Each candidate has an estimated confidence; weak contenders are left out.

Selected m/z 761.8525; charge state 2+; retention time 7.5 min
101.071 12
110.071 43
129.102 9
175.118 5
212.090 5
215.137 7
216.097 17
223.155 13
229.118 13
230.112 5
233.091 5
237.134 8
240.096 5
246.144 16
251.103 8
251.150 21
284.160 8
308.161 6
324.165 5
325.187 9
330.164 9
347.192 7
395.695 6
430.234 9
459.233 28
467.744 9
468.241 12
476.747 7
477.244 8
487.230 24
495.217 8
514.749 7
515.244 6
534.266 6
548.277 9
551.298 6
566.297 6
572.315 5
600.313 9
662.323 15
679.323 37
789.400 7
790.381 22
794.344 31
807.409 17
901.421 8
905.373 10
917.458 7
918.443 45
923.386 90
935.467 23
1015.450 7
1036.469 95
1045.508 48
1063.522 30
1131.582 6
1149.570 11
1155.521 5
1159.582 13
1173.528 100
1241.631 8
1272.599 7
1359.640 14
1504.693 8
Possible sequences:
  YSVHLEDMATNSR 0.99
Molecular formula: C63H99N19O23S | Error: +1.5 ppm | Explained intensity: 57% | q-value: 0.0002 | Order taken from the database: T10-S12
Ions assigned:
ion	m/z
imm. H	110.071
y1	175.118
int. TN	216.097
int. HL-CO	223.155
b2-H2O	233.091
int. VH	237.134
b2	251.103
int. HL	251.150
int. SVH	324.165
y4-H2O	459.233
y4	477.244
b4	487.230
int. HLED	495.217
y5	548.277
a5	572.315
b5	600.313
y6	679.323
y7	794.344
y8-H2O	905.373
y8	923.386
y9	1036.469
y10-H2O	1155.521
y10	1173.528
y11	1272.599
y12	1359.640

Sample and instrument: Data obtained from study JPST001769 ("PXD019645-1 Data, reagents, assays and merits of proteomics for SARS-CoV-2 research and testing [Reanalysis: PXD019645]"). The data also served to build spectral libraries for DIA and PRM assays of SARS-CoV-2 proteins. Protein digestion was performed with trypsin. Acquisition was done on Orbitrap Fusion Lumos.